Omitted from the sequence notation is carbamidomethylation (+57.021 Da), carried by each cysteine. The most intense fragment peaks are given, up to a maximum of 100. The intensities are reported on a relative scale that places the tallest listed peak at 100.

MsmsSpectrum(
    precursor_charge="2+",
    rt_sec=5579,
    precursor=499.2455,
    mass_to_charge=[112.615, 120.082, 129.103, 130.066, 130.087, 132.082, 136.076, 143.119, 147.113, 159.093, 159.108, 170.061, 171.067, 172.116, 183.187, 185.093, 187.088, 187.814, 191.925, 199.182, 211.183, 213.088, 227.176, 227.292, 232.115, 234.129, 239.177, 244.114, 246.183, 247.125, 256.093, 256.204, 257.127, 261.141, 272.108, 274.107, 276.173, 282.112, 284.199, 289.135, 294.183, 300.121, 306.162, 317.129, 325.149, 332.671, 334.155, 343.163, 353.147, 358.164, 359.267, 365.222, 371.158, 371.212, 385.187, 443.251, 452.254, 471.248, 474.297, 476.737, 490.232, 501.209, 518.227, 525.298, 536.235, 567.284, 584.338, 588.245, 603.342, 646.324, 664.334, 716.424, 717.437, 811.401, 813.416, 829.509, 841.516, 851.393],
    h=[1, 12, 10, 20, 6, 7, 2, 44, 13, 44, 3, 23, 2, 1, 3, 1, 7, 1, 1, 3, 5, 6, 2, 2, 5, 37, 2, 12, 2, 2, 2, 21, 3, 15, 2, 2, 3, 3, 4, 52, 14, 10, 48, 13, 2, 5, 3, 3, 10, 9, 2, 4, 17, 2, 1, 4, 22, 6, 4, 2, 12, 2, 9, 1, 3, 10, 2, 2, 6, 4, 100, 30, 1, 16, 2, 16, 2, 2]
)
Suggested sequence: WFPDSAFK 0.99
PTMs: none
Chemical formula: C50H64N10O12
Monoisotopic mass: 996.4705 Da
Precursor mass error: +5.9 ppm
Intensity explained: 47%
Bond coverage: 7 of 7
Protein match: Acetyl-CoA carboxylase 1 (ACACA, Q13085)
Residues: 2018-2025
Taxon: Homo sapiens
Neutral mass: 996.476 Da
Peak identities: y(1) 147.113, y(2) 294.183, y(3) 365.222, y(4) 452.254, y(5) 567.284, y(6) 664.334, y(6)^2 332.671, y(7) 811.401, b(2) 334.155, y(1)-H2O 129.103, y(1)-NH3 130.087, y(2)-H2O 276.173, y(6)-H2O 646.324, a(2) 306.162, int(PD-CO) 185.093, int(PD) 213.088, int(DSA-H2O) 256.093, int(DSA) 274.107, int(PDS-H2O) 282.112, int(PDS) 300.121, int(PDSA) 371.158, int(PDSAF) 518.227, imm. F 120.082, imm. W 159.093

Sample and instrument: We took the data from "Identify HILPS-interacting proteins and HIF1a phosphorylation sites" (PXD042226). The sample comes from Homo sapiens. The sample: material: RNA pull-down eluate; treatment: bait: biotinylated antisense HILPS RNA (control). For digestion, trypsin was used. Instrument and fragmentation method: Q Exactive, HCD.